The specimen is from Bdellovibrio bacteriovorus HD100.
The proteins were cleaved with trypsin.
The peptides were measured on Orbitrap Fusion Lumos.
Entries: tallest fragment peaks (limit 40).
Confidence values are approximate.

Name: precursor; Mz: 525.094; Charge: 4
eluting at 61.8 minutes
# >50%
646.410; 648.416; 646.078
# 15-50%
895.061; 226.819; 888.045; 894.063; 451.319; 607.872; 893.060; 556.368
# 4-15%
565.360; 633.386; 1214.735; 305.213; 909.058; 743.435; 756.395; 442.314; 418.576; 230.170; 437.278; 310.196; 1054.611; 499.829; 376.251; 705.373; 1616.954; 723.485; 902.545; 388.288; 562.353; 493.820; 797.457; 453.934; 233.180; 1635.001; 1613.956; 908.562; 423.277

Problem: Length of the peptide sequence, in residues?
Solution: It contains 10 residues.

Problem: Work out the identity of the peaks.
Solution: 451.319 -> y1 +K[TMTpro] | 442.314 -> y2^2 +K[TMTpro] | 499.829 -> y3^2 +D | 556.368 -> y4^2 +L | 437.278 -> b5^2 | 493.820 -> b6^2 +I | 1214.735 -> b8 +LD | 607.872 -> b8^2 | 743.435 -> b4-NH3 | 305.213 -> intact tag

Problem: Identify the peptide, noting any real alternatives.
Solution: [TMTpro]-GREIIILDK[TMTpro]K[TMTpro] (prob. 99%)

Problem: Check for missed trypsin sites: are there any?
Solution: The missed-cleavage count is 2, with no cut after R2 and K9.

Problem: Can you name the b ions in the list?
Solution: b5, b6 and b8.

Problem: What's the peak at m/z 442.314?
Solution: m/z 442.314 is labelled y2^2, which refers to the last 2 residues (KK), charge 2+.